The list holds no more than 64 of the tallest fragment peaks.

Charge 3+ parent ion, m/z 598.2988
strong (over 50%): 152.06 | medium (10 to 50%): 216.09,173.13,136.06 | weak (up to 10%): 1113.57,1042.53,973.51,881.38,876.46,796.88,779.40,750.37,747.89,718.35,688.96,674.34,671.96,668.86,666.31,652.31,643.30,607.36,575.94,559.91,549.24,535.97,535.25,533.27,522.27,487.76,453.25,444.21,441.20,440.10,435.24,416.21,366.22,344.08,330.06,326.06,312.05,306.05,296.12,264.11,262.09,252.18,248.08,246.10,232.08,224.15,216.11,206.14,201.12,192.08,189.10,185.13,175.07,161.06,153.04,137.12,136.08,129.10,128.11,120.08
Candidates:
1. SISASK[Label:13C(6)15N(2)]AS[Phospho]PPGDLQNPK[Label:13C(6)15N(2)] (98%)
Modifications: a heavy SILAC label on K6, phosphorylation on S8 and a heavy SILAC label on K17; Calculated mass: 1791.8739 Da; Matched intensity: 23%; Source protein: DNA fragmentation factor subunit alpha (DFFA, O00273); Position in protein: 308-324; Neutral mass: 1791.875 Da; Order not fixed by the main ion series: S1-I2, S3-S5, K6-S8, G11-D12, L13-Q14, P16-K17
Marked peaks: {"y1-H2O": 137.12, "a2": 173.13, "b2": 201.12, "y2": 252.18, "y3": 366.22, "y5": 607.36, "y13-H3PO4^2": 668.86, "y12^2": 674.34, "y15-H3PO4^2": 747.89, "y7": 779.40, "y15^2": 796.88, "y8": 876.46, "y9": 973.51, "y10-H3PO4": 1042.53, "y11-H3PO4": 1113.57}

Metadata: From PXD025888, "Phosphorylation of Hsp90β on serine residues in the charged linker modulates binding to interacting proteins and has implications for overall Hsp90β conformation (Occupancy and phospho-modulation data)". Species: Homo sapiens. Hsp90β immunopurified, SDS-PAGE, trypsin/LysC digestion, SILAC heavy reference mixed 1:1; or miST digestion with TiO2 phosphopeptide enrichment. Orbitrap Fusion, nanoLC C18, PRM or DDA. The mass spectrometer used for acquisition was Orbitrap Fusion.